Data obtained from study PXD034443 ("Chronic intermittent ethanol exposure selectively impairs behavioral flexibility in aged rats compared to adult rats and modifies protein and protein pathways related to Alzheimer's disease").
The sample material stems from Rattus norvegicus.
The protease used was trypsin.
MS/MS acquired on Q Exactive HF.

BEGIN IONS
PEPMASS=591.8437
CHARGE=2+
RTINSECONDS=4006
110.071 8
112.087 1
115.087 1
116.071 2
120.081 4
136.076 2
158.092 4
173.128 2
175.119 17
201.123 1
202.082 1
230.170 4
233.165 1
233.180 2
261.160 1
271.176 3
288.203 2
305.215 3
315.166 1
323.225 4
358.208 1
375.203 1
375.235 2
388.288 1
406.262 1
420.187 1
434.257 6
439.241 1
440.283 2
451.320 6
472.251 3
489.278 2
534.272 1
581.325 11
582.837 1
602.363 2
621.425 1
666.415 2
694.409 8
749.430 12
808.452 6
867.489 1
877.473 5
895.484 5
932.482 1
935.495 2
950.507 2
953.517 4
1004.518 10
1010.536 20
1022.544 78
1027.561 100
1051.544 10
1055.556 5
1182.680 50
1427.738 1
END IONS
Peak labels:
175.119,y1
288.203,y2
375.235,y3
489.278,y4
602.363,y5
749.430,y6
434.257,b1
581.325,b2
694.409,b3
808.452,b4
895.484,b5
158.092,y1-NH3
271.176,y2-NH3
358.208,y3-NH3
472.251,y4-NH3
877.473,b5-H2O
406.262,a1
666.415,a3
867.489,a5
582.837,precursor-H2O++
1182.680,precursor
315.166,internal INS
375.203,internal FIN
112.087,imm. R-NH3
120.081,imm. F
305.215,cleaved tag
Candidate sequences:
1. (tmtpro)-EFINSLR (very strong)
Modifications: a TMTpro tag on the N-terminus
Precursor mass error: -0.1 ppm
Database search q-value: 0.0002
Source protein: Glypican 5 (Gpc5, A0ABK0LRH5)
Protein's organism: Rattus norvegicus
Neutral mass: 1181.673 Da
Residues the ladder does not order: none